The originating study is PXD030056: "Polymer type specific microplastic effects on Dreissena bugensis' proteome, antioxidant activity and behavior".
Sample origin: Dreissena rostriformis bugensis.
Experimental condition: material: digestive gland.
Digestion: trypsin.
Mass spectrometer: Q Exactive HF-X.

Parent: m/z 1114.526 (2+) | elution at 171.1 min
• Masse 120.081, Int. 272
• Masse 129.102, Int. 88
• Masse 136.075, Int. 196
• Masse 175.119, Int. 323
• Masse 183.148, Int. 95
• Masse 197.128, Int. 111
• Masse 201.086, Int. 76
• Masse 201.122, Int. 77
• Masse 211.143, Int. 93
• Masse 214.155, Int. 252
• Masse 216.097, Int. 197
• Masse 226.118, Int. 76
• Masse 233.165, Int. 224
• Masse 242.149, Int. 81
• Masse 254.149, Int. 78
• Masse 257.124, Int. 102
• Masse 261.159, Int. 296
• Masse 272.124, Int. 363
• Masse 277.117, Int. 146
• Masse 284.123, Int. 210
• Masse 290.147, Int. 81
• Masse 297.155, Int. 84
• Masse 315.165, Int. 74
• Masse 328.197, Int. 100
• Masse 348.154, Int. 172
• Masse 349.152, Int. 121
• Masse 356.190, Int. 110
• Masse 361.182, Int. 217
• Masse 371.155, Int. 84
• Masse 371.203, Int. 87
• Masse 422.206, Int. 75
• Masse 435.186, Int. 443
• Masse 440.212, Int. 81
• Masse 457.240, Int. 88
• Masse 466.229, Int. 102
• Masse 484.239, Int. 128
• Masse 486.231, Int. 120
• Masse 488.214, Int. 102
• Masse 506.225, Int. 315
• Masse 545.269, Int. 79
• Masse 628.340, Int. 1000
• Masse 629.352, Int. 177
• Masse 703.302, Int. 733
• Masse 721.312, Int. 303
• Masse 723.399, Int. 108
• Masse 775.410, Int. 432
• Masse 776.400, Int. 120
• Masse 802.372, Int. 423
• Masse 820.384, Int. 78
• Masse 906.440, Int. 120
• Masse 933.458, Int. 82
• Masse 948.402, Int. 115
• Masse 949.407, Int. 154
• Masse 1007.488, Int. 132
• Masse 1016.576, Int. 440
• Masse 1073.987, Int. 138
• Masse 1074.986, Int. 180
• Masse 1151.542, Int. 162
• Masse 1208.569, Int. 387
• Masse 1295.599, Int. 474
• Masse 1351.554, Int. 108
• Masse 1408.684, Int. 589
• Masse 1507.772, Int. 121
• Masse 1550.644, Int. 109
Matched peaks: 628.34 is y6 | 703.30 is b6-H2O | 1408.68 is y14 | 1295.60 is y13 | 435.19 is b3 | 775.41 is y7 | 802.37 is b7-H2O | 1208.57 is y12 | 272.12 is b2 | 175.12 is y1 | 506.23 is b4 | 721.31 is b6 | 120.08 is immonium F | 361.18 is y3 | 216.10 is int(NT) | 136.08 is immonium Y | 1151.54 is y11 | 1007.49 is y9 | 1507.77 is y15 | 349.15 is int(YAN) | 906.44 is y8 | 488.21 is b4-H2O | 457.24 is y4-NH3 | 297.16 is int(NTV-H2O) | 933.46 is b8 | 242.15 is int(GIA) | 290.15 is y2 | 820.38 is b7 | 201.12 is int(TV) | 315.17 is int(NTV)
Peptide: (+43.01)-DLYANTVLSGGSTMFPGIADR, 85%; or something unlisted, 15%
Modifications: carbamylation on the N-terminus
Calculated monoisotopic mass: 2227.0579 Da
Share of listed intensity explained: 64%
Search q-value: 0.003
Measured neutral mass: 2227.037 Da